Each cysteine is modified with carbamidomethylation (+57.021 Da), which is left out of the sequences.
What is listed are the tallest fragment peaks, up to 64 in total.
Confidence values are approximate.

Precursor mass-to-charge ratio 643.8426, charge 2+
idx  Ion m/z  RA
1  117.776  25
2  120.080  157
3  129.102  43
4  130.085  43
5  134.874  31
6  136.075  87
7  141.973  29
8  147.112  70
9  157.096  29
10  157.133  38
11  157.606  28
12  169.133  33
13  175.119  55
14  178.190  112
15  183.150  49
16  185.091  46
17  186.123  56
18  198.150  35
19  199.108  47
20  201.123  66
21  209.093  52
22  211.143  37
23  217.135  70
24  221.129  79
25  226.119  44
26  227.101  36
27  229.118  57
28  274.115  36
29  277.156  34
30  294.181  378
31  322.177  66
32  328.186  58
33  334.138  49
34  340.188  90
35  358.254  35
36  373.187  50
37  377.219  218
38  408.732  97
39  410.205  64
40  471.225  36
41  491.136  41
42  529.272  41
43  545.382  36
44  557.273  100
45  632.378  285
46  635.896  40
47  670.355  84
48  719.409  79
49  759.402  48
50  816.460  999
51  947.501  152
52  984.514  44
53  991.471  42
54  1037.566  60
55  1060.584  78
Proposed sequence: EPLMPSPQFIK
Conf.: 0.98
Elemental formula: C60H95N13O16S; Calculated mass: 1285.6740 Da; Explained intensity: 59%; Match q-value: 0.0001; Protein: Mitochondrial import receptor subunit TOM70 (TOMM70, O94826); Protein positions: 248-258; Precursor neutral mass: 1285.671 Da
Ions assigned: {"120.08": "immonium F", "129.10": "y1-H2O", "130.09": "y1-NH3", "147.11": "y1", "157.10": "internal PS-CO", "183.15": "internal PL-CO", "185.09": "internal PS", "199.11": "a2", "209.09": "b2-H2O", "211.14": "internal PL", "226.12": "internal PQ", "227.10": "b2", "322.18": "b3-H2O", "340.19": "b3", "373.19": "internal PQF", "408.73": "y7(2+)", "410.21": "internal PSPQ", "471.23": "b4", "557.27": "internal PSPQF", "632.38": "y5", "670.36": "internal PSPQFI", "719.41": "y6", "816.46": "y7", "947.50": "y8", "1060.58": "y9"}

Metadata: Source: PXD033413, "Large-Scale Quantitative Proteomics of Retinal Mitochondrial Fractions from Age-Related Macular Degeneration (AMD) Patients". The sample was sourced from Homo sapiens. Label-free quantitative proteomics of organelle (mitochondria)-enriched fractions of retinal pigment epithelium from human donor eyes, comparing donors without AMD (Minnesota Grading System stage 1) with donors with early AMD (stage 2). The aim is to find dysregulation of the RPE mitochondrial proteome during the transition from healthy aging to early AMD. Sample details: material: retinal pigment epithelium, organelle-enriched fraction; clinical group: early AMD (Minnesota Grading System stage 2). For digestion, trypsin was used. The instrument was Orbitrap Fusion Lumos.